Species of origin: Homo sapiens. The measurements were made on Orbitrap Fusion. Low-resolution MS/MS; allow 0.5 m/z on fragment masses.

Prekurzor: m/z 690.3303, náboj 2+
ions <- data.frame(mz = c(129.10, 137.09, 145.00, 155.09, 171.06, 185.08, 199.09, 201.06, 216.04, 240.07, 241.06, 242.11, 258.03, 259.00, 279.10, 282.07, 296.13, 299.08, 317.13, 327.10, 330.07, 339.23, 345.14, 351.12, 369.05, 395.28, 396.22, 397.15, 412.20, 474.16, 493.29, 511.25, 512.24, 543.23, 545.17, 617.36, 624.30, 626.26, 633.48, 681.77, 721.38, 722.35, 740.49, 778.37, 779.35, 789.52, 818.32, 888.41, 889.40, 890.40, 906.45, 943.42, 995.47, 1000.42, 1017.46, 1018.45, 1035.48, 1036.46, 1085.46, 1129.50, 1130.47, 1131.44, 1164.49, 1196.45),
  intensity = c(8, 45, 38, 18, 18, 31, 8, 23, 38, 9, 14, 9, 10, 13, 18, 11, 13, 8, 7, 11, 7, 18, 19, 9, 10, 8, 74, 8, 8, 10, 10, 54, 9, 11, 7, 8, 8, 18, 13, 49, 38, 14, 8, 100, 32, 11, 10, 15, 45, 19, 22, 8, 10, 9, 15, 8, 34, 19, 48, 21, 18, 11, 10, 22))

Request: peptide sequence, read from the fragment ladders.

Precursor neutral mass is 1378.646 Da (m/z 690.3303, charge state 2+).

y-ion series, C-terminus onward, starting at 19.018 (water plus a proton):
y 155.09: +136.07 = an unread stretch
y 242.11: +87.02 = S
y 339.23: +97.12 = P
y 396.22: +56.99 = G
y 511.25: +115.03 = D
y 624.30: +113.05 = L/I
y 721.38: +97.08 = P
y 778.37: +56.99 = G
y 906.45: +128.08 = K/Q
y 1035.48: +129.03 = E
y 1164.49: +129.01 = E
Mass difference, last y ion to MH+: 215.16 = maybe K/Q + S, or N + T; order not shown

b ladder, starting at 1.007 for a proton, read from the N-terminus:
b2 145.00: +143.99 = maybe G + S; order not shown
b3 216.04: +71.04 = A
b4 345.14: +129.10 = E
b5 474.16: +129.02 = E

Combined: [143.99]AEE(K/Q)GPLDGPS[136.07]. These steps give only the mass of each gap. Mass does not tell L from I, so L stands for either.

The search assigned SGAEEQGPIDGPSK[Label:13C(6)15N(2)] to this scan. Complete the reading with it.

143.99: SG, 144.053 by calculation
136.07: K[Label:13C(6)15N(2)], 136.109 by calculation
Total: 1378.646 Da calculated, 1378.646 Da from the precursor.

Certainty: very strong
Interpreted peaks: 137.09 y(1)-H2O; 145.00 b(2); 155.09 y(1); 199.09 b(3)-NH3; 216.04 b(3); 242.11 y(2); 317.13 a(4); 327.10 b(4)-H2O; 339.23 y(3); 345.14 b(4); 396.22 y(4); 397.15 y(4) 13C; 474.16 b(5); 511.25 y(5); 512.24 y(5) 13C; 624.30 y(6); 681.77 parent-H2O++; 721.38 y(7); 722.35 y(7) 13C; 778.37 y(8); 779.35 y(8) 13C; 888.41 y(9)-H2O; 889.40 y(9)-NH3; 890.40 y(9)-NH3 13C; 906.45 y(9); 1017.46 y(10)-H2O; 1035.48 y(10); 1036.46 y(10) 13C; 1164.49 y(11)